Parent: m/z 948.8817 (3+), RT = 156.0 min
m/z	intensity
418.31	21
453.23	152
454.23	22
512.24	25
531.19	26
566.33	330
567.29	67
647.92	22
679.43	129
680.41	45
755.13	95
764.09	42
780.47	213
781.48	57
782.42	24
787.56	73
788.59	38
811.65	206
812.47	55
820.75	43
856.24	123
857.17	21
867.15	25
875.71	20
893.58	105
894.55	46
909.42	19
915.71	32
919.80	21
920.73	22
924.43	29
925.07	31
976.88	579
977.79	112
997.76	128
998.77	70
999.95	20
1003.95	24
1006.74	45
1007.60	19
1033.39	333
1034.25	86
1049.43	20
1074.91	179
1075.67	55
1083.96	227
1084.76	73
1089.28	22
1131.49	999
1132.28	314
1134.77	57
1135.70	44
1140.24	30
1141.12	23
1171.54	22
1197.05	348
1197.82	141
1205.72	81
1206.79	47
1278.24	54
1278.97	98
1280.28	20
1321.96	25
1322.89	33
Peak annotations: 453.23 y3+ | 566.33 y4+ | 679.43 y5+ | 780.47 y6+ | 893.58 y7+ | 1006.74 y8+ | 1134.77 y9+ | 1205.72 y10+ | 418.31 b1+ | 787.56 b5+ | 997.76 b7+ | 764.09 b12++ | 856.24 b14++ | 976.88 b16++ | 1033.39 b17++ | 1083.96 b18++ | 1140.24 b19++ | 1197.05 b20++ | 755.13 b12-H2O++ | 811.65 b13-H2O++ | 1074.91 b18-H2O++ | 1131.49 b19-H2O++ | 454.23 y3+ M+1 | 567.29 y4+ M+1 | 680.41 y5+ M+1 | 781.48 y6+ M+1 | 788.59 b5+ M+1 | 894.55 y7+ M+1 | 998.77 b7+ M+1 | 1007.60 y8+ M+1 | 1135.70 y9+ M+1 | 1206.79 y10+ M+1
Peptide matches:
  (tmtpro)-LLAGQPLPAEMTLAQLLTLLYDR: 99%
Modified residues: a TMTpro tag on the N-terminus; Calculated monoisotopic mass: 2843.6155 Da; Mass error: +2.7 ppm; Share of listed intensity explained: 76%; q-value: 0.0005; Protein match: Dual E2 ubiquitin-conjugating enzyme/E3 ubiquitin-protein ligase BIRC6 (BIRC6, Q9NR09); Protein's organism: Homo sapiens; Neutral mass: 2843.623 Da; Residues whose order the peaks leave open: L2-Q5, P6-L7, P8-T12, Y21-R23

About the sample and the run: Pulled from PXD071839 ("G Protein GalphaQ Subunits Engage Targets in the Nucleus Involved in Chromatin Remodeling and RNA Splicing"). The origin of the sample is Homo sapiens. The digestion used trypsin. The measurements used Orbitrap Fusion as the mass spectrometer and CID for fragmentation. Low-resolution MS/MS; allow 0.5 m/z on fragment masses.